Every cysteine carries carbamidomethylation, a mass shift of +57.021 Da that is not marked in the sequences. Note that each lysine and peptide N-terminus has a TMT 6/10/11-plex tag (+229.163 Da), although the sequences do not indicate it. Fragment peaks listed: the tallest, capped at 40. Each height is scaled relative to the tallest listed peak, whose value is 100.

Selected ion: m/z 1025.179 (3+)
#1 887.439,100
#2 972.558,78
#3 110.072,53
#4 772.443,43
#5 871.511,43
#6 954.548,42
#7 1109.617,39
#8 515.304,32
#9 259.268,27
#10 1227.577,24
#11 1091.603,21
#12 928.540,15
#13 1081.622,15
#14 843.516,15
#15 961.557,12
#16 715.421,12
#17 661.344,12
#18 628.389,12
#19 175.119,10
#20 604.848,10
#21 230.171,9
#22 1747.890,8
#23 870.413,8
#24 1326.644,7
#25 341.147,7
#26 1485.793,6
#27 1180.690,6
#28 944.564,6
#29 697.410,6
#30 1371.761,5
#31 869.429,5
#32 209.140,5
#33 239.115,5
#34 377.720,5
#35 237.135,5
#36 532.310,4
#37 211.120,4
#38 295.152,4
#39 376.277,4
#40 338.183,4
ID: GLDISGVTHVYNFDVPQDPESYVHR
Estimated confidence: almost certain
Explained intensity: 90%
Organism: Bacillus subtilis
Observed mass: 3072.515 Da
Order taken from the database: G1-D3, F13-D14, P16-D18, P19-E20, S21-H24
Fragment annotation:
mz,ion
110.072,imm(H)
175.119,y1
209.140,HV-CO internal
211.120,TH-CO internal
230.171,tag ion
237.135,HV internal
239.115,TH internal
295.152,y2-NH3
338.183,VTH internal
341.147,PQD internal
515.304,b3
604.848,b10^2+
628.389,b4
661.344,y5
697.410,b5-H2O
715.421,b5
772.443,b6
843.516,a7
869.429,y7-H2O
870.413,y7-NH3
871.511,b7
887.439,y7
944.564,a8
954.548,b8-H2O
972.558,b8
1081.622,a9
1091.603,b9-H2O
1109.617,b9
1227.577,y10
1326.644,y11
1371.761,b11
1485.793,b12
1747.890,b14

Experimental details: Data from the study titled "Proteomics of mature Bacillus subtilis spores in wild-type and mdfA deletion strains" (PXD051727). The sample derives from Bacillus subtilis PY79. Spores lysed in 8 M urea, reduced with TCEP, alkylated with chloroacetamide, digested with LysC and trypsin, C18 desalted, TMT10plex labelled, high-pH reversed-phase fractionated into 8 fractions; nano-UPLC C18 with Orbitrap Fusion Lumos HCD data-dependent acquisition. The sample: strain: PY79; material: mature spores; extract: high pH reversed-phase peptide fraction; fraction: 4. enzyme=trypsin.